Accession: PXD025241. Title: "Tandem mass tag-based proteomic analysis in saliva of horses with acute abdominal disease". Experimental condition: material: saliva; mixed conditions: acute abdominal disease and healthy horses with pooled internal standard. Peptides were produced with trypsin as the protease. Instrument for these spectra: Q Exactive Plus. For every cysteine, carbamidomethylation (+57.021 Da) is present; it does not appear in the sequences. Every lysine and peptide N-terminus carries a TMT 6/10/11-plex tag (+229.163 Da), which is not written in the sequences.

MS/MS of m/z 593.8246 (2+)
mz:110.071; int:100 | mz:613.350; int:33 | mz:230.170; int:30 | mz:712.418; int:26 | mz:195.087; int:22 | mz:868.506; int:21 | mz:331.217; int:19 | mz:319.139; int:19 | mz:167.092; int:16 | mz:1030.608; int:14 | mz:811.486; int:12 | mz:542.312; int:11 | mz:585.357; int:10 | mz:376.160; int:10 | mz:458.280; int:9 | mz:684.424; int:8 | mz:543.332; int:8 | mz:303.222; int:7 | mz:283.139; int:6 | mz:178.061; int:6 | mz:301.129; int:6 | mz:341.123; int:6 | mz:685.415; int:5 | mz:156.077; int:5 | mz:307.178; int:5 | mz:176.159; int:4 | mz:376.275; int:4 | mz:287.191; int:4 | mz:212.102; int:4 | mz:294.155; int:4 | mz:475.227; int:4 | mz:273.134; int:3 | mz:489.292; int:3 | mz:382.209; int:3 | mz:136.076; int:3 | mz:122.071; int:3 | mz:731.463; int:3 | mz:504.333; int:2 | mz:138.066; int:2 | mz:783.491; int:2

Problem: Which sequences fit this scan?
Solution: TPNAVVGHY
Conf.: confident
Other possibilities: n/a

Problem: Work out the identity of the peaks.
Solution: imm H at 110.071; b4 at 613.350; cleaved tag at 230.170; b5 at 712.418; internal GH at 195.087; b7 at 868.506; b1 at 331.217; y2 at 319.139; internal GH-CO at 167.092; b6 at 811.486; b3 at 542.312; a4 at 585.357; y3 at 376.160; a5 at 684.424; a1 at 303.222; internal PNA at 283.139; y2-H2O at 301.129; internal PN at 212.102; internal VGH at 294.155; y4 at 475.227; internal PNAV at 382.209; imm Y at 136.076; a6 at 783.491

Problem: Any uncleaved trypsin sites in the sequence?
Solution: No missed sites.

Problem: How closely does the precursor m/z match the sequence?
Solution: The calculated m/z is 593.8245, so the error is +0.1 ppm.